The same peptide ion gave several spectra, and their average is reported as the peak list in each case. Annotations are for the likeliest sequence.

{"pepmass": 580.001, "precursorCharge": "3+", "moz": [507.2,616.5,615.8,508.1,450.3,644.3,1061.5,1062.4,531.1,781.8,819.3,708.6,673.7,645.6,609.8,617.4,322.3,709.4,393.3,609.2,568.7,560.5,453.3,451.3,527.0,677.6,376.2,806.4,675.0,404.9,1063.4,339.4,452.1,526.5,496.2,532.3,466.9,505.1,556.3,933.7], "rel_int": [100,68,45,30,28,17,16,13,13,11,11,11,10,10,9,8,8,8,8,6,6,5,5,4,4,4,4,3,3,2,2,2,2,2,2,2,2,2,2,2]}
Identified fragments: y2+ 322.3, y3+ 393.3, y4+ 450.3, y5+ 507.2, y7+ 677.6, y7++ 339.4, y8+ 806.4, b6+ 609.2, b8+ 819.3, b10+ 1061.5, b10++ 531.1, b12++ 616.5, b14++ 673.7, y3-NH3+ 376.2, y4+ isotope 451.3, y5+ isotope 508.1, b10+ isotope 1062.4
Best candidate: APVDLIPLLEVAGGAFR
How sure: 99%
PTMs: none; Elemental formula: C81H132N20O22; Calculated monoisotopic mass: 1736.9825 Da; Intensity explained: 67%; Backbone bonds with an ion: 8 of 16; From protein: Signal transduction histidine-protein kinase BaeS (baeS, P30847); Location: 311-327

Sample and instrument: Species: Escherichia coli. Peptide fragmentation: CID. Expect fragment mass errors of up to 0.5 m/z.